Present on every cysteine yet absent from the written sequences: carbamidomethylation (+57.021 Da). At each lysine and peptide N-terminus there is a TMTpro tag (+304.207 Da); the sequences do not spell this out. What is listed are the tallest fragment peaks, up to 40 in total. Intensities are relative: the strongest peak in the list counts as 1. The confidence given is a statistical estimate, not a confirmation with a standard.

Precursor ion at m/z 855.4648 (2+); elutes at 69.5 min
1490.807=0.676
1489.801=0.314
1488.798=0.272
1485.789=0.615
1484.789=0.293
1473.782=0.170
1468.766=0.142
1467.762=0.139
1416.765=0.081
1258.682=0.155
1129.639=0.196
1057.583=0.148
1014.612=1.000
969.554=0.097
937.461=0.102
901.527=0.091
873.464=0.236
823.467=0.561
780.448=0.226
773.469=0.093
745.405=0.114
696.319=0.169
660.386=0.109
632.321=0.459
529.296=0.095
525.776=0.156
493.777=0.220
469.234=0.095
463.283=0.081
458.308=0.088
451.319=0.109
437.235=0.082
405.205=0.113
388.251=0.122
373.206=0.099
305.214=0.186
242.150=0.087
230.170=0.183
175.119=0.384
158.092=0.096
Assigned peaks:
y1 +R	175.119
y4 +VIA	458.308
y6 +AM	660.386
y7 +L	773.469
y8 +Q	901.527
y9 +I	1014.612
y10 +D	1129.639
y11 +E	1258.682
b3 +M[Oxidation]ED	696.319
b5 +IQ	937.461
y1-NH3	158.092
b3-CH4SO	632.321
b4-CH4SO	745.405
b5-CH4SO	873.464
b7-CH4SO	1057.583
parent-CH4SO 2+	823.467
cleaved tag	305.214
What it could be:
1. M[Oxidation]EDIQLAMVIAR - 99%
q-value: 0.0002
Protein's organism: Rattus norvegicus
Neutral mass: 1708.915 Da
Residues whose order the peaks leave open: A7-M8, V9-A11

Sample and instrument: Material from Rattus norvegicus was analysed. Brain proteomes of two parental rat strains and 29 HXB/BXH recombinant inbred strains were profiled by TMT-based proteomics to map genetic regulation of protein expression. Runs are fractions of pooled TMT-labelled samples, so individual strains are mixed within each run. The sample: material: whole brain. Proteolytic enzyme: trypsin. Instrument: Orbitrap Fusion, HCD.